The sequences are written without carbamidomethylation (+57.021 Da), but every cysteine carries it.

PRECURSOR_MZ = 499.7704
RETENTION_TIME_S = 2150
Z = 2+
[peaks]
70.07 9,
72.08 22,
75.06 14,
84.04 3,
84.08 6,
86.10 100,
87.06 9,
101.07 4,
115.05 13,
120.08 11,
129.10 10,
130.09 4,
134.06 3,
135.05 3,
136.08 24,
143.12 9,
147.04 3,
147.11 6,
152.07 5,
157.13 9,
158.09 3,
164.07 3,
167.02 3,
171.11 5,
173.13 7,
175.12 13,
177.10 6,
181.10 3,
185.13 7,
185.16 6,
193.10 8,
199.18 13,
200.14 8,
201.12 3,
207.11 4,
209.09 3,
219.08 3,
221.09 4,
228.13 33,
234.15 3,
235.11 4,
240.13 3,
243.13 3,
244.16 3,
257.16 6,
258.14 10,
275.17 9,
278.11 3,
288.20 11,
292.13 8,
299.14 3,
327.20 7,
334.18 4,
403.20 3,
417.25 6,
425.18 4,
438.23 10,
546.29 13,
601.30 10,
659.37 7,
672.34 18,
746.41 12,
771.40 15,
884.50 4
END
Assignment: (carb)-ALVAYYQK
Confidence: probable, 85%
Also possible: another sequence or form, outside chance, 15%
PTMs: carbamylation on the N-terminus | Molecular formula: C47H71N11O13 | Theoretical neutral mass: 997.5233 Da | Mass error: +3.0 ppm | Share of listed intensity explained: 63% | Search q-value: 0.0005 | Protein: Small ribosomal subunit protein uS9 (Rps16, P14131) | Position in protein: 91-98 | Taxon: Mus musculus | Observed mass: 997.526 Da | Order not shown by the fragments: none
Fragment annotation:
m/z 86.10: imm. L/I
m/z 228.13: b2
m/z 136.08: imm. Y
m/z 72.08: imm. V
m/z 672.34: y5
m/z 771.40: y6
m/z 115.05: b1
m/z 601.30: y4
m/z 129.10: y1-H2O
m/z 258.14: y2-NH3
m/z 438.23: y3
m/z 143.12: internal VA-CO
m/z 87.06: a1
m/z 275.17: y2
m/z 200.14: a2
m/z 292.13: internal YQ
m/z 327.20: b3
m/z 147.11: y1
m/z 257.16: y2-H2O
m/z 84.08: imm. K-NH3
m/z 171.11: internal VA
m/z 235.11: internal AY
m/z 101.07: imm. Q
m/z 334.18: internal VAY
m/z 130.09: y1-NH3
m/z 884.50: y7
m/z 207.11: internal AY-CO
m/z 84.04: imm. Q-NH3

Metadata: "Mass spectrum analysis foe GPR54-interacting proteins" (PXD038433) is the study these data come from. Species of origin: Mus musculus. Sample conditions: strain: RAW264.7; material: macrophage cell line whole-cell lysate; time: 20 minutes; extract: anti-Gpr54 immunoprecipitation, on-bead tryptic digest. Digested with trypsin. Spectra from Q Exactive, fragmentation method HCD.